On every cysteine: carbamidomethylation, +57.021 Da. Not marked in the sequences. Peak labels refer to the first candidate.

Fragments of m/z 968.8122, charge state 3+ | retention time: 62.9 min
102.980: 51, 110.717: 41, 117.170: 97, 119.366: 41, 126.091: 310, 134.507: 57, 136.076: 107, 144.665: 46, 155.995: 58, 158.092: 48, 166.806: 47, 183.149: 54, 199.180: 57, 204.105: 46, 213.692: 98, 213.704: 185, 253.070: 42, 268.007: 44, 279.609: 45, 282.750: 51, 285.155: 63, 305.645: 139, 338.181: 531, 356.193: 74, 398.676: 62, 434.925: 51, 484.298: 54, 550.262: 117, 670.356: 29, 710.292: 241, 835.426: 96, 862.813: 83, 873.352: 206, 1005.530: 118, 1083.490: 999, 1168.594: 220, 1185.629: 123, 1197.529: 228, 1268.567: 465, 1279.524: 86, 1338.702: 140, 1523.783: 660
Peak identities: 126.091 -> imm. K(ac)-NH3, 136.076 -> imm. Y, 158.092 -> y1-NH3, 199.180 -> a2, 285.155 -> int K[Acetyl]N, 338.181 -> y2, 356.193 -> int K[Acetyl]NA, 550.262 -> y4, 710.292 -> y5, 835.426 -> b7, 873.352 -> y6, 1005.530 -> b9, 1083.490 -> y8, 1168.594 -> b10, 1197.529 -> y9, 1268.567 -> y10, 1338.702 -> b11, 1523.783 -> b13
Peptide matches:
  IIENLHDVAYK[Acetyl]NALANPLYCPDYR [99%]
Elemental formula: C131H198N34O39S
Error: -4.4 ppm
Intensity explained: 74%
Bonds covered: 12 of 23
Neutral mass: 2903.415 Da

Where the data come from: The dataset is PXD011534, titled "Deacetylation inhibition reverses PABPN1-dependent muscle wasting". Sample from Mus musculus. Sample details: genotype: PABPN1 knockdown (shRNA); extract: acetyl-lysine peptide enrichment. Proteins were digested with trypsin. Acquisition was done on Q Exactive.